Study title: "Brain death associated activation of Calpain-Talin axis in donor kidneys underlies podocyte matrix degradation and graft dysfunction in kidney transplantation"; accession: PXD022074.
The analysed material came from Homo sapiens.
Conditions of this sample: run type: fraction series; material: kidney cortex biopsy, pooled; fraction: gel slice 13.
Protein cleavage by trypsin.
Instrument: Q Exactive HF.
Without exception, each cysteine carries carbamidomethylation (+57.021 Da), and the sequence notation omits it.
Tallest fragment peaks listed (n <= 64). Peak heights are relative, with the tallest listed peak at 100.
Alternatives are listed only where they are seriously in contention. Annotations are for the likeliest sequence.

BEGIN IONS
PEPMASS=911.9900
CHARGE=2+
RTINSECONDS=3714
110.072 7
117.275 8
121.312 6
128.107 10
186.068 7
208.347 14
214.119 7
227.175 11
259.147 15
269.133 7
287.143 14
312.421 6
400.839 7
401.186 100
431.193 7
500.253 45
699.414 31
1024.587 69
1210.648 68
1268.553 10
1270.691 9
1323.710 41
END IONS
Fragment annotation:
128.11	a_1
214.12	NV internal
259.15	a_2
269.13	b_2-H2O
287.14	b_2
401.19	b_3
500.25	b_4
699.41	y_6
1024.59	y_9
1210.65	y_11
1323.71	y_12
Shortlist: {"[+42.0106]-IMNVIGEPIDERGPIK": "low"}
Neutral mass: 1821.965 Da